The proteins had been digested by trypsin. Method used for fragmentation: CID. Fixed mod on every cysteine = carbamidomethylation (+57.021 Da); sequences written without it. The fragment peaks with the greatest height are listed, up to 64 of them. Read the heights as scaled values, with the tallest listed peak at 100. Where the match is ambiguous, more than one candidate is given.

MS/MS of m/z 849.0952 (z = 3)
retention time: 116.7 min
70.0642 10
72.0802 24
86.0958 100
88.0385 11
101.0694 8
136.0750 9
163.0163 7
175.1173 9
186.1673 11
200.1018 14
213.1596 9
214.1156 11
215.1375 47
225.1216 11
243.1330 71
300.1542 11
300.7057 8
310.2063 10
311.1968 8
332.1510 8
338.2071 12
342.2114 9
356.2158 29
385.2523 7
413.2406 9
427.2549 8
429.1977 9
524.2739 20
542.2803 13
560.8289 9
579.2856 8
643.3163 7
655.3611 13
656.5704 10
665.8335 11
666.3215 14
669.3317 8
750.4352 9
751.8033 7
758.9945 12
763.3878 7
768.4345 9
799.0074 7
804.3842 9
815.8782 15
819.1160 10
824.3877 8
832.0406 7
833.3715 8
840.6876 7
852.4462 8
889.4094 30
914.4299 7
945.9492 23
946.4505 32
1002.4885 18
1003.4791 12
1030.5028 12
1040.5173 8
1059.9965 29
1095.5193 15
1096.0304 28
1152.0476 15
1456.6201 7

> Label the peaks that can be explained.
175.1173: y1 +R, 579.2856: y4 +EQF, 666.3215: y5 +S, 1030.5028: y9, 815.8782: y15++, 889.4094: y16++ +F, 945.9492: y17++ +L, 1002.4885: y18++ +L, 1059.9965: y19++ +D, 1095.5193: y20++ +A, 1152.0476: y21++ +I, 243.1330: b2 +EL, 356.2158: b3 +I, 427.2549: b4 +A, 542.2803: b5 +D, 655.3611: b6 +L, 225.1216: b2-H2O, 338.2071: b3-H2O, 524.2739: b5-H2O, 750.4352: b7-H2O, 215.1375: a2, 300.1542: internal-IAD, 413.2406: internal-LIAD, 72.0802: immonium V, 86.0958: immonium L/I, 88.0385: immonium D, 101.0694: immonium Q, 946.4505: y17++ iso1, 1096.0304: y20++ iso1

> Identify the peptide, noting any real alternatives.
{"ELIADLLFDADEGLAGHVSEQFR": "99%"}

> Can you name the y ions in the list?
y1, y4, y5, y9, y15, y16, y17, y18, y19, y20 and y21.

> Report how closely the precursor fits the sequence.
m/z (calc) = 849.0905; error = +5.6 ppm.

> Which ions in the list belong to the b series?
b2, b3, b4, b5 and b6.

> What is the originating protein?
DNA-binding protein (HFX_2883, I3R8J3), residues 574 to 596.